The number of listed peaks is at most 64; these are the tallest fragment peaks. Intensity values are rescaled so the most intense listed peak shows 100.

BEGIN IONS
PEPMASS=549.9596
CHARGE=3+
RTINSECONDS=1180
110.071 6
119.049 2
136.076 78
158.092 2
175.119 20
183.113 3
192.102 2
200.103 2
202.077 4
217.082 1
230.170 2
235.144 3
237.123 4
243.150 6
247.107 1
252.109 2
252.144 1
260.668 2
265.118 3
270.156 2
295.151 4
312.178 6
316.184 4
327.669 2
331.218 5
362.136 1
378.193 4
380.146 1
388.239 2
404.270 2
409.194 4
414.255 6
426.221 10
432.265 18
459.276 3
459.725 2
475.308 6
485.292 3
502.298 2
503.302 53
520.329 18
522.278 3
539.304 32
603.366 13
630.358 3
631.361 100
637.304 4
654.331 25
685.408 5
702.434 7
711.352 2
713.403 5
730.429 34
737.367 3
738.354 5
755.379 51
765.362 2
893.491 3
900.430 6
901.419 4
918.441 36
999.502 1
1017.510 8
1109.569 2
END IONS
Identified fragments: [(631.361, "b4"), (136.076, "immonium Y"), (503.302, "b3"), (755.379, "y6"), (918.441, "y7"), (730.429, "b5"), (539.304, "y4"), (654.331, "y5"), (175.119, "y1"), (432.265, "b2"), (603.366, "a4"), (426.221, "y3"), (1017.510, "y8"), (702.434, "a5"), (312.178, "y2"), (475.308, "a3"), (414.255, "b2-H2O"), (900.430, "y7-H2O"), (110.071, "immonium H"), (713.403, "b5-NH3"), (738.354, "y6-NH3"), (331.218, "b1"), (378.193, "y6^2"), (901.419, "y7-NH3"), (409.194, "y3-NH3"), (295.151, "y2-NH3"), (637.304, "y5-NH3"), (237.123, "internal-YT-CO"), (522.278, "y4-NH3"), (485.292, "b3-H2O"), (893.491, "b6"), (265.118, "internal-YT"), (230.170, "cleaved tag"), (270.156, "y4^2"), (327.669, "y5^2"), (252.109, "internal-NH"), (158.092, "y1-NH3"), (459.725, "y7^2"), (1109.569, "b8"), (200.103, "internal-AQ"), (404.270, "a2"), (217.082, "internal-TD"), (380.146, "internal-YTD"), (247.107, "internal-YT-H2O"), (999.502, "y8-H2O"), (362.136, "internal-YTD-H2O")]
Leading candidate: (tmt)-TTAQVYTDLNHR, secure
Modified residues: a TMT 6/10/11-plex tag on the N-terminus
Formula: C68[13C]4H115N20[15N]O23
Calculated monoisotopic mass: 1646.8579 Da
Mass error: -0.6 ppm
Bond coverage: 11 of 11
Residues whose order the peaks leave open: none

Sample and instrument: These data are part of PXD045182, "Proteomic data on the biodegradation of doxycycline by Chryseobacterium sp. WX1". Sample source (organism): Chryseobacterium sp. P567. Protease for the digest: trypsin. Acquisition details: instrument Orbitrap Exploris 480, fragmentation HCD.